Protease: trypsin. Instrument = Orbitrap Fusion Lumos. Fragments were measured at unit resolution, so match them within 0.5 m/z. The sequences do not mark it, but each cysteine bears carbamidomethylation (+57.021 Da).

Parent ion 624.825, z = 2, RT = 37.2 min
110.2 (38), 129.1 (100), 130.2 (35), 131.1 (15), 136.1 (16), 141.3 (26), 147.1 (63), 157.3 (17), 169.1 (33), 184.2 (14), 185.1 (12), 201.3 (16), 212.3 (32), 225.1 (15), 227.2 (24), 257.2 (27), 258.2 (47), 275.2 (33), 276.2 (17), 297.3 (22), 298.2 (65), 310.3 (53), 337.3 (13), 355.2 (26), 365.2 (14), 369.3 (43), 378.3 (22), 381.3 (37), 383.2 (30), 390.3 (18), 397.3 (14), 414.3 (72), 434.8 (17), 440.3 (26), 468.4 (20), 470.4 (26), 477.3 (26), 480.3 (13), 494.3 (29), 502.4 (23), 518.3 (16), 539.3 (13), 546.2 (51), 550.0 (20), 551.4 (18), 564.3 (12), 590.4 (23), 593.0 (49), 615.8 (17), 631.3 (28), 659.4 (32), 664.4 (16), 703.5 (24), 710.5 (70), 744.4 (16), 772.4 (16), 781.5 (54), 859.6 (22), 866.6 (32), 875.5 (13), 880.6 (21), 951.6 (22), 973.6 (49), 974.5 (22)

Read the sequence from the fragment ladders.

The precursor, m/z 624.825 with charge state 2+, has neutral mass 1247.635 Da.

y series, read from the C-terminus, starting from water plus a proton (19.018):
y1 147.1: +128.1 = K/Q
y2 310.3: +163.2 = Y
y3 381.3: +71.0 = A
y4 494.3: +113.0 = L/I
y5 631.3: +137.0 = H
y6 744.4: +113.1 = L/I
y7 859.6: +115.2 = D
y8 973.6: +114.0 = N
The whole peptide (MH+) lies 275.0 above the last y ion, matching a gap, perhaps C(+57.02) + D, or F + K/Q, or K/Q + M(+15.99)

Together the steps give [275.0]NDLHLAY(K/Q), with each open stretch written as its mass. L is written for L/I.

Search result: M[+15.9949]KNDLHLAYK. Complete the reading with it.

275.0 = M[+15.9949]K (calculated 275.130)
Calculated mass 1247.633 Da; observed 1247.635 Da.

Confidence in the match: 99%
Matched peaks: 129.1 y1-H2O; 147.1 y1; 310.3 y2; 973.6 y8; 258.2 b2-H2O; 110.2 imm(H); 381.3 y3; 494.3 y4; 631.3 y5; 477.3 y4-NH3 or a4; 590.4 a5; 974.5 y8 isotope; 859.6 y7; 551.4 y9²⁺; 390.3 b3; 615.8 prec-H2O²⁺; 744.4 y6; 136.1 imm(Y)